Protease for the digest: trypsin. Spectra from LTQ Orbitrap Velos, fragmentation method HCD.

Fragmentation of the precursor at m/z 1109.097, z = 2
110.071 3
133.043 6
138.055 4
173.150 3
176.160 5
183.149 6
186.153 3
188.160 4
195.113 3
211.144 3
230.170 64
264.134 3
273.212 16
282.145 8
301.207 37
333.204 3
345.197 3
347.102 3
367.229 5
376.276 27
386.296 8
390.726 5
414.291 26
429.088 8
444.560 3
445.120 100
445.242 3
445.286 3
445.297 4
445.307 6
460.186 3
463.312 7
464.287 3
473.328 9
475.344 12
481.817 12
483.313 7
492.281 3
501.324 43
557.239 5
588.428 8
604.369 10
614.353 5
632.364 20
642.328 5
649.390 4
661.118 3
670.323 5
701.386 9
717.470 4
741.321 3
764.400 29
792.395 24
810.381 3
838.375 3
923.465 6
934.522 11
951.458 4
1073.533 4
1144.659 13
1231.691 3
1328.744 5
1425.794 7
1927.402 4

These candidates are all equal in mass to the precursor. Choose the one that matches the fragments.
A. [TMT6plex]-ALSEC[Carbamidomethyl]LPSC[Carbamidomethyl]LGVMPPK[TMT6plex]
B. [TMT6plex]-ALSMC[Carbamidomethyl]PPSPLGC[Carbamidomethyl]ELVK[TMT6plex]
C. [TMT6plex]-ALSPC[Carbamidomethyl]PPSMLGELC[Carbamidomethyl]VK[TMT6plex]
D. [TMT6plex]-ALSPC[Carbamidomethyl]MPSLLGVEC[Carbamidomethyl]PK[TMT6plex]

Answer: B, [TMT6plex]-ALSMC[Carbamidomethyl]PPSPLGC[Carbamidomethyl]ELVK[TMT6plex].

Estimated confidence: very strong, 99%
Peak identities: 133.043 is C(cam) immonium, 183.149 is internal PL-CO, 195.113 is internal PP, 211.144 is internal PL, 230.170 is whole tag, 264.134 is internal PPS-H2O, 273.212 is a1, 282.145 is internal PPS, 301.207 is b1, 347.102 is internal GC[Carbamidomethyl]E, 376.276 is y1, 386.296 is a2, 414.291 is b2, 460.186 is internal LGC[Carbamidomethyl]E, 473.328 is a3, 475.344 is y2, 483.313 is b3-H2O, 492.281 is internal PPSPL, 501.324 is b3, 557.239 is internal PLGC[Carbamidomethyl]E, 588.428 is y3, 604.369 is a4, 614.353 is b4-H2O, 632.364 is b4, 670.323 is internal PLGC[Carbamidomethyl]EL, 717.470 is y4, 764.400 is a5, 792.395 is b5, 934.522 is y6, 1073.533 is b8, 1144.659 is y8, 1231.691 is y9, 1328.744 is y10, 1425.794 is y11